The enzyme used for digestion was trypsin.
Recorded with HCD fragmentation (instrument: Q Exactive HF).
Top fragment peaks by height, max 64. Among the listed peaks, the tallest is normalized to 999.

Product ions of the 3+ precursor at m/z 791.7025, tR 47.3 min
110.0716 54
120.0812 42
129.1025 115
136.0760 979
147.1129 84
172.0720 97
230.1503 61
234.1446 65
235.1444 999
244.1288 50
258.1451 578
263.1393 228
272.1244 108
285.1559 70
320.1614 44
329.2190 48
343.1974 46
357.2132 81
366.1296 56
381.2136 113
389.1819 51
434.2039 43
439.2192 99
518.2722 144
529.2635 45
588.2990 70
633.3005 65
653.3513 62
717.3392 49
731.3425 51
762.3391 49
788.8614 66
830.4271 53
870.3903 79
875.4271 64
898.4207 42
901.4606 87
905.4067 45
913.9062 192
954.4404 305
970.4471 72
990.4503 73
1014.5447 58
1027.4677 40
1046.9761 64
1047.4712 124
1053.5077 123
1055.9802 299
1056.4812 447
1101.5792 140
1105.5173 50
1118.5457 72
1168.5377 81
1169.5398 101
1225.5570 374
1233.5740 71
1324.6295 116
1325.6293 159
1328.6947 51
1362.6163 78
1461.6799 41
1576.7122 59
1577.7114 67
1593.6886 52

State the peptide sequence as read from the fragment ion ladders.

For the precursor at m/z 791.7025 in charge state 3+, the neutral mass is 2372.086 Da.

Take water plus a proton (19.018) as the start and read the y series from the C-terminus:
y1 147.1129: +128.0951 = K
y2 234.1446: +87.0317 = S
y3 381.2136: +147.0690 = F
y4 518.2722: +137.0586 = H
y5 633.3005: +115.0283 = D
y6 762.3391: +129.0386 = E
y7 875.4271: +113.0880 = L/I
y8 990.4503: +115.0232 = D
y9 1118.5457: +128.0954 = K
y10 1233.5740: +115.0283 = D
y11 1362.6163: +129.0423 = E
y12 1461.6799: +99.0636 = V
y13 1576.7122: +115.0323 = D
Going from the last y ion to the whole peptide (MH+): 796.38 = unidentified residues

Here is the b series, read from the N-terminus and starting from a proton (1.007):
b2 263.1393: +262.1320 = a gap, perhaps V + Y
b3 320.1614: +57.0221 = G
b4 434.2039: +114.0425 = N

Given the precursor mass, the b ion at 434.2039 and the y ion at 1576.7122 break bonds that are 363.18 apart: unidentified residues

These steps get as far as <262.1320>GN<363.18>DVEDKDLEDHFSK, leaving the gaps open. I and L are not distinguished.

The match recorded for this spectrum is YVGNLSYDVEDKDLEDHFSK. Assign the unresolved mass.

YV accounts for the 262.1320 gap (calc. 262.132).
LSY accounts for the 363.18 gap (calc. 363.179).
The whole peptide comes to 2372.081 Da, against 2372.086 measured.

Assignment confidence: near certain, 99%
Marked peaks: 147.1129: y1, 234.1446: y2, 381.2136: y3, 518.2722: y4, 633.3005: y5, 762.3391: y6, 875.4271: y7, 990.4503: y8, 1118.5457: y9, 1233.5740: y10, 1362.6163: y11, 1461.6799: y12, 731.3425: y12^2, 1576.7122: y13, 788.8614: y13^2, 870.3903: y14^2, 913.9062: y15^2, 970.4471: y16^2, 1027.4677: y17^2, 1055.9802: y18^2, 1105.5173: y19^2, 263.1393: b2, 320.1614: b3, 434.2039: b4, 129.1025: y1-18, 1046.9761: y18-18^2, 1047.4712: y18-17^2, 235.1444: a2, 172.0720: int. GN, 244.1288: int. DK, 285.1559: int. GNL, 357.2132: int. KDL, 366.1296: int. SYD, 110.0716: immonium H, 120.0812: immonium F, 136.0760: immonium Y, 1056.4812: y18^2 isotope, 1577.7114: y13 isotope